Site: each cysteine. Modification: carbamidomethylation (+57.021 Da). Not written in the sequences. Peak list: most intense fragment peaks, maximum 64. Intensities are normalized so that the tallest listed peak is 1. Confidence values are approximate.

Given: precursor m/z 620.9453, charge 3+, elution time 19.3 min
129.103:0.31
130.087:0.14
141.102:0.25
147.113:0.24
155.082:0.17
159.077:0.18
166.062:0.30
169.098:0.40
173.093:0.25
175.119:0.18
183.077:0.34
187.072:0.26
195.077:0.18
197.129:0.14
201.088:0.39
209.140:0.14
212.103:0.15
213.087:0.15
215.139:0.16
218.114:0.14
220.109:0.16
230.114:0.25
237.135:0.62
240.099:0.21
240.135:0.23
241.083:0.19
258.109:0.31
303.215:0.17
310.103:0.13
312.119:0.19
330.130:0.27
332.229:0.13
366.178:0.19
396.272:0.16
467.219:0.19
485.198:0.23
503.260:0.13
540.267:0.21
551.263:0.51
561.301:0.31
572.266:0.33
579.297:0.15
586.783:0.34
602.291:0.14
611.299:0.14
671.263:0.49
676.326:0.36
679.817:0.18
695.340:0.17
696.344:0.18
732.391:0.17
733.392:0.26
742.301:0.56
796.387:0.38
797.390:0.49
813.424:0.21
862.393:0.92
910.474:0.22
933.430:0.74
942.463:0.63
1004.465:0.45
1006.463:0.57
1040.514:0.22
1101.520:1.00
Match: QESGTGEAPAAGEDEERK (0.99)
Modified residues: none; Calculated monoisotopic mass: 1859.8133 Da; Matched intensity: 56%; Bonds covered: 11 of 17; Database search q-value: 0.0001; Source protein: Density-regulated protein (DENR, A0A671UNI0); Residues whose order the peaks leave open: Q1-E2, S3-T5, G6-E7, G12-E13
Fragment ions: 1101.520 is y10, 862.393 is y7, 933.430 is y8, 742.301 is b8-H2O, 551.263 is y10++, 671.263 is b7-H2O, 1004.465 is y9, 169.098 is int AP, 201.088 is int EA, 676.326 is y5, 586.783 is y11++, 183.077 is int EA-H2O, 129.103 is y1-H2O, 258.109 is b2, 561.301 is y4, 187.072 is int GE, 173.093 is int EA-CO, 141.102 is int AP-CO, 230.114 is a2, 147.113 is y1, 485.198 is b5-H2O, 240.135 is int APA, 240.099 is b2-H2O, 241.083 is b2-NH3, 467.219 is y8++, 679.817 is y13++, 159.077 is int GT, 303.215 is y2, 130.087 is y1-NH3

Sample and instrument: Sample origin: Sparus aurata. Sample conditions: material: liver; trial: overcrowding; time: 54 days. Proteins were digested with trypsin. The instrument in this experiment was Q Exactive.